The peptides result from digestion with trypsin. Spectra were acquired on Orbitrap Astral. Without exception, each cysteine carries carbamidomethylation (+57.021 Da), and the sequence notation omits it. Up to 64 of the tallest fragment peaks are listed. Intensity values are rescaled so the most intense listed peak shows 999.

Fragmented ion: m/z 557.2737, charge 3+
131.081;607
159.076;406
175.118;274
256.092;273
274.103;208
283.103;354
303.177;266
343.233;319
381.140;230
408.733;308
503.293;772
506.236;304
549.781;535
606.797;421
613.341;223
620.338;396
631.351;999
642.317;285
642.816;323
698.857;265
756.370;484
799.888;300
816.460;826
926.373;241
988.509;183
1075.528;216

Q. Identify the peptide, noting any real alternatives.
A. {"ASDIAHNCGLQSIQR": 0.99}

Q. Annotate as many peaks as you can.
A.
y_5+	631.351
y_4+	503.293
a_2+	131.081
y_13++	756.370
y_10++	606.797
b_2+	159.076
y_11++ M+1	642.816
y_14++	799.888
y_11++	642.317
y_1+	175.118
b_3-H2O+	256.092
y_2+	303.177
y_12++	698.857
b_9+	926.373
y_5-H2O+	613.341
y_9+	1075.528
b_3+	274.103